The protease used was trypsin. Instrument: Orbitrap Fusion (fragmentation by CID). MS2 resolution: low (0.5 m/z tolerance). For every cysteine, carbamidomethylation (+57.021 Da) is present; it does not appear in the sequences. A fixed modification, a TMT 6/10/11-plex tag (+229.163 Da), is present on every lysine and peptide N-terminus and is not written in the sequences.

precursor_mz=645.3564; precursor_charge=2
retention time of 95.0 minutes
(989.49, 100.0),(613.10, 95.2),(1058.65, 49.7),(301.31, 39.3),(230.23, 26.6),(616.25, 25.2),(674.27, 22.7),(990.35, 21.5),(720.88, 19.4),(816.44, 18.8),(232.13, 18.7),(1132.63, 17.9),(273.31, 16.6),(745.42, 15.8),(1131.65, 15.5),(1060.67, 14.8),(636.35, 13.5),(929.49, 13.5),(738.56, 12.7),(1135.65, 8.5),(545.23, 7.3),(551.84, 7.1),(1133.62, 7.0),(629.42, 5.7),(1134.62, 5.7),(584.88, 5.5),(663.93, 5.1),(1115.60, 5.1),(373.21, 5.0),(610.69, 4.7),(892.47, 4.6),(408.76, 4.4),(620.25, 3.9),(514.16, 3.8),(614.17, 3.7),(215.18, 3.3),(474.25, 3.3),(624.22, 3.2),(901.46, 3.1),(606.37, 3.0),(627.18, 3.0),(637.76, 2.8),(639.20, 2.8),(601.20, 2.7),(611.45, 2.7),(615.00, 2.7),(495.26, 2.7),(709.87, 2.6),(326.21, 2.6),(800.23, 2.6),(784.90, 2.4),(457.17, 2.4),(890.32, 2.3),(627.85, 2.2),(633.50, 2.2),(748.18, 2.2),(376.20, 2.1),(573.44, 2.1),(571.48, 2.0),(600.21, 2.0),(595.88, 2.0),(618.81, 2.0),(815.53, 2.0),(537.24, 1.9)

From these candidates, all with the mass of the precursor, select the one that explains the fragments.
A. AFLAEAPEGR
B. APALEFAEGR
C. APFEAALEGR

C, that is, APFEAALEGR. The matched b and y ions number 7 for A, 8 for B and 16 for C.

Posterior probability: 99%
Explained peaks: y2-NH3 (215.18), y2 (232.13), a1 or y5++ (273.31), b1 (301.31), y4-NH3 (457.17), y4 (474.25), y9++ (495.26), y6 (616.25), precursor-H2O++ (636.35), b4 (674.27), y7 or b5 (745.42), b6 (816.44), y8 (892.47), b7 (929.49), y9 (989.49), y9 iso1 (990.35), b8 (1058.65), b9 (1115.60)